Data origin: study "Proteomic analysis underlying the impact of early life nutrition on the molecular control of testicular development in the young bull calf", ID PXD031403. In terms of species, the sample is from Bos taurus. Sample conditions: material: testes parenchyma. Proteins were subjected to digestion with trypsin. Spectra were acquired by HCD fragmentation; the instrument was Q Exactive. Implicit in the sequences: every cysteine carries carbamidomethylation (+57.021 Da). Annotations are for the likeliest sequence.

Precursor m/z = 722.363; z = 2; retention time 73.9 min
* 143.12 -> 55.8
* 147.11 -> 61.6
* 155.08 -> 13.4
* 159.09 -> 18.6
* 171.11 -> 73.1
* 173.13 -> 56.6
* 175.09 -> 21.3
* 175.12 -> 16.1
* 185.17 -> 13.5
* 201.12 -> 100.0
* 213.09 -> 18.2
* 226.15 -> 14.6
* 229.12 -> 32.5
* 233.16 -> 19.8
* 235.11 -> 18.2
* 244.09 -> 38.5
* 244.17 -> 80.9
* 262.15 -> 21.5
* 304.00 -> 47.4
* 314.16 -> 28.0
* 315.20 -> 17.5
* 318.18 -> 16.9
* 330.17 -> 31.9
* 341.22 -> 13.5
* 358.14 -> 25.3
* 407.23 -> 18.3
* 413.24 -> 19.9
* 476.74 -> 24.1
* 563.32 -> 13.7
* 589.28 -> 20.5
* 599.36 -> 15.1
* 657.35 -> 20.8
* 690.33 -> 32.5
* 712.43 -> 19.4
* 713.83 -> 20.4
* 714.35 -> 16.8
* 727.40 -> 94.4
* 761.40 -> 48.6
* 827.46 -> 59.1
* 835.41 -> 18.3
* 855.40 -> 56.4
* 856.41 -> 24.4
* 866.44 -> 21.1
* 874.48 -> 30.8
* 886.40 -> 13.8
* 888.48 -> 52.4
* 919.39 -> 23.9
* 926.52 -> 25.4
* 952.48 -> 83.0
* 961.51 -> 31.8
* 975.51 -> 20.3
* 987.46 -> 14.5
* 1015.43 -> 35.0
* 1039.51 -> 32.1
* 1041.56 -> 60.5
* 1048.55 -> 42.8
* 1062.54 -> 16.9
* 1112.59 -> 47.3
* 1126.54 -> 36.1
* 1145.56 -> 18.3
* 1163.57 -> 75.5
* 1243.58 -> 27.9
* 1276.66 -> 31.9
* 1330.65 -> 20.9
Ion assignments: y1 (147.11); y3 (407.23); y5 (563.32); y8 (952.48); y8^2 (476.74); y9 (1039.51); y10 (1126.54); b2 (171.11); b3 (318.18); y8-64 (888.48); y9-64 (975.51); y10-64 (1062.54); a2 (143.12)
Top candidate: LGFSSPYEGVLM(ox)K
Confidence: confident
Alternative assignments: none found
PTMs: oxidation on M12
Formula: C66H102N14O20S
Monoisotopic mass: 1442.7116 Da
Share of listed intensity explained: 24%
Bond coverage: 7 of 12
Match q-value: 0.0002
From protein: Myosin IXB (MYO9B, E1BNV7)
Position in protein: 1922-1934
Precursor neutral mass: 1442.711 Da
Likely also present: ISMADVDLNVAAPK (2+), giving b2 (201.12); y2 (244.17); y3 (315.20); y7 (712.43); y8 (827.46); y9 (926.52); y10 (1041.56); y11 (1112.59)